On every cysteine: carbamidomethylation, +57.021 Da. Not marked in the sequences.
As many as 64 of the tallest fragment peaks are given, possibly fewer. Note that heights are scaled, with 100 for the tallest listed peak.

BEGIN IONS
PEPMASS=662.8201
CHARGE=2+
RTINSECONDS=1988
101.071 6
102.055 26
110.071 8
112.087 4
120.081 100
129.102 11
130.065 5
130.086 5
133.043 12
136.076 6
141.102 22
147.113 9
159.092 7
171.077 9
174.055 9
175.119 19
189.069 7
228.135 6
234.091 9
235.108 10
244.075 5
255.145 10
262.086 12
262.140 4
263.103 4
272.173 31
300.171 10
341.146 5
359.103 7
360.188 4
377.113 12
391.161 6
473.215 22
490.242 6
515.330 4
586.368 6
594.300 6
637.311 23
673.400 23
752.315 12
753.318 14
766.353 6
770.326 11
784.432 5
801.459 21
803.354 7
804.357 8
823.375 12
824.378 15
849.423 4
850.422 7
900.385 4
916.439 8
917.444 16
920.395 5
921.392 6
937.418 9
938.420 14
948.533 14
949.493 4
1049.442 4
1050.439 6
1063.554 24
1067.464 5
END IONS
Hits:
#1 CTDFQSANLLR (prob. 99%)
Formula: C55H89N17O19S; Error: +1.1 ppm; Share of listed intensity explained: 39%; Bond coverage: 7 of 10; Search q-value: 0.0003; Protein match: Phospholipase A1 member A (Pla1a, Q8VI78); Taxon: Mus musculus; Order not fixed by the main ion series: C1-T2, N8-L10
Fragment ions:
120.08	immonium F
1063.55	y9
673.40	y6
801.46	y7
175.12	y1
948.53	y8
377.11	b3
262.09	b2
133.04	a1
234.09	a2
359.10	b3-H2O
586.37	y5
101.07	immonium Q
391.16	internal DFQ
784.43	y7-NH3
244.08	b2-H2O
112.09	immonium R-NH3
515.33	y4

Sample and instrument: Species of origin: Mus musculus. Aged female mice were fed a high-fat diet with angiotensin II infusion to model HFpEF, then treated with semaglutide, vehicle or pair feeding, and compared with chow controls. Left ventricle and plasma proteomes were measured. Sample conditions: material: blood plasma. Proteins were cut into peptides with trypsin. For these spectra the fragmentation method was HCD.